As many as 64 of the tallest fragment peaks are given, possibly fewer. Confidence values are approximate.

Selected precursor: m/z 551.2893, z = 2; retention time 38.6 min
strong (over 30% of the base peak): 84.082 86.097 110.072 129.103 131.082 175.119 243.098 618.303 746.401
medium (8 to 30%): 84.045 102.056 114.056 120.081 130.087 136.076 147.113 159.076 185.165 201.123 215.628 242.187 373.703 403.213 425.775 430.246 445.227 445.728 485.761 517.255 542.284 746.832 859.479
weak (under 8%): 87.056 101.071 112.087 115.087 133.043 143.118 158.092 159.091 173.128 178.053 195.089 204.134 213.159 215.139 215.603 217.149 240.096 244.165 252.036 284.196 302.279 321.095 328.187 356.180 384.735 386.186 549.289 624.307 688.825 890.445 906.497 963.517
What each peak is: 86.097 [L/I immonium], 618.303 [y5], 746.401 [y6], 175.119 [y1], 243.098 [b2], 84.082 [K-NH3 immonium], 102.056 [E immonium], 114.056 [b1], 373.703 [y6 2+], 430.246 [y7 2+], 517.255 [y4], 485.761 [y8-H2O 2+], 859.479 [y7], 242.187 [int. IK], 403.213 [y3], 84.045 [E-H2O immonium], 542.284 [precursor-H2O 2+], 328.187 [a3], 356.180 [b3], 87.056 [N immonium], 112.087 [R-NH3 immonium], 386.186 [y3-NH3], 158.092 [y1-NH3]
Top candidate: (ac)-AEIKTNPMR
Probability correct: 99%
Modifications: acetylation on the N-terminus; Formula: C46H80N14O15S; Calculated mass: 1100.5648 Da; Share of listed intensity explained: 52%; From protein: 50S ribosomal protein L5, chloroplastic (Esi_0175_0012, D7FN46); Residues: 2-10; Protein's organism: Ectocarpus siliculosus; Order taken from the database: P7-M8

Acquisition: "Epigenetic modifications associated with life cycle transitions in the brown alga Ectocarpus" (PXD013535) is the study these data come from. Derived from Ectocarpus siliculosus. Experimental condition: strain: Ec32; material: histones from isolated nuclei; extract: acid-extracted histones, SDS-PAGE gel band, protease digest. Digestion protease: trypsin. The instrument in this experiment was Q Exactive HF-X; ions were fragmented by HCD.